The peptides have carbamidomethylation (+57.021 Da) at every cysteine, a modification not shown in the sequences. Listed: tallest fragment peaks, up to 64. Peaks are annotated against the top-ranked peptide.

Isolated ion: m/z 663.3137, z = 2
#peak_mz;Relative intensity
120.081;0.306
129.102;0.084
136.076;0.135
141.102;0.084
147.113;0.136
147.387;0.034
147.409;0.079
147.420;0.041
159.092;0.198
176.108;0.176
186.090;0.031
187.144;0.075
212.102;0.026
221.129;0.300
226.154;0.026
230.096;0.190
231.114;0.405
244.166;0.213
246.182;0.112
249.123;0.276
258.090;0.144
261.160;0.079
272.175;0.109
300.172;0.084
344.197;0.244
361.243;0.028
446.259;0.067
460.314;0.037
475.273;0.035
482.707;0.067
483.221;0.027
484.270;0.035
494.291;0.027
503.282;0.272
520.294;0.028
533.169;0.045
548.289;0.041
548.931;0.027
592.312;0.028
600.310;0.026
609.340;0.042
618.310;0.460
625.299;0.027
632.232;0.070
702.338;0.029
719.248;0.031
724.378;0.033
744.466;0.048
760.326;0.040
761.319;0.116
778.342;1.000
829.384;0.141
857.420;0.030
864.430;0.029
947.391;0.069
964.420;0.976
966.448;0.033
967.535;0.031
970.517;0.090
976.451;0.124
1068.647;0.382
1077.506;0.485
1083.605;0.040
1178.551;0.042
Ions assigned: y1 +K (147.113), y2 +V (246.182), y4 +AE (446.259), y5 +G (503.282), y6 +N(+0.98) (618.310), y7 +C (778.342), y8 +W (964.420), y9 +L (1077.506), y10 +T (1178.551), b2 +FT (249.123), b4 +LW (548.289), y1-H2O (129.102), y7-H2O (760.326), y7-NH3 (761.319), y8-NH3 (947.391), b2-H2O (231.114), b3-H2O (344.197), a2 (221.129), a4 (520.294), int LW-CO (272.175), int LW (300.172), imm(F) (120.081), imm(W) (159.092)
Call: FTLWCN(+0.98)GAEVK (almost certain, 99%)
Elemental formula: C60H88N14O18S
Monoisotopic mass: 1324.6122 Da
Error: +0.5 ppm
Matched intensity: 67%
Cleavages seen: 9 of 10
Species: Trichoplusia ni

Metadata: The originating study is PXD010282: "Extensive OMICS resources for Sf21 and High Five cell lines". Organisms in this study: Spodoptera frugiperda and Trichoplusia ni. Experimental condition: strain: High Five; material: cells; extract: tryptic peptides, high pH reversed-phase prefractionated; method: MaxQuant Andromeda peak list, HCD FTMS. Digestion was done with trypsin. Charge deconvolution was applied to those fragments whose charge was readable.